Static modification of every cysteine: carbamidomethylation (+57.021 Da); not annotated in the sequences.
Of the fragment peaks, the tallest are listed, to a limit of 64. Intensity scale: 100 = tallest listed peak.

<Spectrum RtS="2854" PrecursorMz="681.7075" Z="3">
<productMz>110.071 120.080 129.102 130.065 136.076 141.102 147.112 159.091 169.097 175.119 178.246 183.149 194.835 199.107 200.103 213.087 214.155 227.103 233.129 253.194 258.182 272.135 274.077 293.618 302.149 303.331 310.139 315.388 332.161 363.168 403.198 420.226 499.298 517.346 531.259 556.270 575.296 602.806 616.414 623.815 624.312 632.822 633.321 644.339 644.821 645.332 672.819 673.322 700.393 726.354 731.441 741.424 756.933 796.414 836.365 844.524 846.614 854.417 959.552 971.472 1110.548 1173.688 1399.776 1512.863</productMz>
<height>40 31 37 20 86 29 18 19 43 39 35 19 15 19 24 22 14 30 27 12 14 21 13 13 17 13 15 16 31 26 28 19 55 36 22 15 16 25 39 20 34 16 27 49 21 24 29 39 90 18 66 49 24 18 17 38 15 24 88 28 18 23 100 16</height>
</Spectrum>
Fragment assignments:
175.119	y_1+
517.346	y_4+
616.414	y_5+
731.441	y_6+
844.524	y_7+
959.552	y_8+
1173.688	y_10+
1399.776	y_12+
700.393	y_12++
1512.863	y_13+
756.933	y_13++
169.097	b_2+
332.161	b_3+
403.198	b_4+
531.259	b_5+
644.339	b_6+
141.102	a_2+
199.107	internal PE-CO
200.103	internal AQ
227.103	internal PE
363.168	internal YAQ
136.076	Imm-Y
Best hit: APYAQIPETLDIDVTKLR
How sure: almost certain, 99%
Runners-up: none close
Modified residues: none
Molecular formula: C92H151N23O29
Monoisotopic mass: 2042.1048 Da
Precursor error: -2.0 ppm
Share of listed intensity explained: 50%
Backbone bonds with an ion: 12 of 17
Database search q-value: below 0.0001
Protein match: Large ribosomal subunit protein bL25 (rplY, A0A2M8TU77)

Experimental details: Sample origin: Prevotella intermedia ATCC 25611 = DSM 20706. Recorded for this sample: strain: ATCC 25611. The protein sample was treated with trypsin for digestion. Tandem mass spectra were obtained on Orbitrap Fusion Lumos.